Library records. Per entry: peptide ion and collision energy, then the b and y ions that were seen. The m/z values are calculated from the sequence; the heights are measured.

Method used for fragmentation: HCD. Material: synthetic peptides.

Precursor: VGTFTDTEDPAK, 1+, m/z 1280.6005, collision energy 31
<pre>
147.113: 14 <y1>
218.150: 9 <y2>
258.145: 13 <b3>
315.203: 100 <y3>
405.213: 6 <b4>
430.230: 31 <y4>
559.272: 14 <y5>
621.288: 13 <b6>
660.320: 44 <y6>
775.347: 18 <y7>
876.395: 11 <y8>
966.405: 56 <b9>
1023.463: 8 <y9>
1181.532: 8 <y11>
</pre>

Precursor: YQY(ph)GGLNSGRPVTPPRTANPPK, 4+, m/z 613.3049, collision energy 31
<pre>
147.113: 2 <y1>
244.166: 12 <y2>
292.129: 28 <b2>
341.218: 28 <y3>
489.280: 8 <y9^2>
496.620: 1 <y14^3>
525.630: 4 <y15^3>
526.298: 2 <y5>
535.159: 9 <b3>
539.804: 2 <y10^2>
563.645: 8 <y16^3>
588.745: 1 <b10^2>
592.180: 1 <b4>
601.339: 3 <y17^3>
620.346: 8 <y18^3>
637.864: 9 <y12^2>
639.354: 42 <y19^3>
649.202: 1 <b5>
665.986: 1 <b18^3>
704.000: 23 <b19^3>
720.363: 100 <y20^3>
744.426: 2 <y14^2>
763.050: 8 <y21^3>
787.942: 5 <y15^2>
844.963: 7 <y16^2>
930.016: 2 <y18^2>
958.527: 5 <y19^2>
977.553: 3 <y9>
1055.497: 1 <b19^2>
1078.600: 1 <y10>
1080.042: 1 <y20^2>
</pre>

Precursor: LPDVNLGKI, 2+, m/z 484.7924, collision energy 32
<pre>
132.102: 79 <y1>
211.144: 11 <b2>
260.197: 13 <y2>
317.218: 17 <y3>
326.171: 7 <b3>
428.250: 100 <y8^2>
430.302: 9 <y4>
539.282: 20 <b5>
544.345: 14 <y5>
643.414: 21 <y6>
652.366: 68 <b6>
758.441: 43 <y7>
837.483: 6 <b8>
855.493: 33 <y8>
</pre>

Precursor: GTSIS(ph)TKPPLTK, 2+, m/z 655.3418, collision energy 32
<pre>
147.113: 26 <y1>
159.076: 10 <b2>
248.160: 26 <y2>
458.297: 7 <y4>
555.350: 100 <y5>
576.307: 7 <y10^2>
683.445: 6 <y6>
784.493: 13 <y7>
951.491: 10 <y8>
1062.523: 5 <b10>
</pre>

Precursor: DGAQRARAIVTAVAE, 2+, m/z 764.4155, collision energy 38
<pre>
148.060: 18 <y1>
173.056: 3 <b2>
219.098: 24 <y2>
244.093: 2 <b3>
318.166: 3 <y3>
372.151: 1 <b4>
378.199: 5 <b7^2>
389.203: 1 <y4>
413.718: 4 <b8^2>
470.260: 6 <b9^2>
519.794: 5 <b10^2>
528.253: 4 <b5>
570.318: 14 <b11^2>
578.844: 2 <y11^2>
599.290: 1 <b6>
605.836: 32 <b12^2>
642.873: 5 <y12^2>
655.370: 20 <b13^2>
678.391: 2 <y13^2>
690.889: 10 <b14^2>
706.902: 100 <y14^2>
929.541: 1 <y9>
1000.579: 4 <y10>
1210.665: 1 <b12>
</pre>

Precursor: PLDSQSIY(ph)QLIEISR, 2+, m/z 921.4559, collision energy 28
<pre>
175.119: 5 <y1>
211.144: 18 <b2>
262.151: 22 <y2>
326.171: 45 <b3>
375.235: 20 <y3>
413.203: 12 <b4>
504.278: 57 <y4>
541.262: 26 <b5>
617.362: 23 <y5>
628.294: 14 <b6>
730.446: 19 <y6>
741.378: 3 <b7>
858.504: 20 <y7>
984.407: 3 <b8>
1101.534: 61 <y8>
1112.466: 4 <b9>
1214.618: 35 <y9>
1225.550: 10 <b10>
1301.650: 100 <y10>
1338.634: 12 <b11>
1467.677: 4 <b12>
1516.741: 28 <y12>
1580.761: 3 <b13>
1631.768: 25 <y13>
1744.852: 3 <y14>
</pre>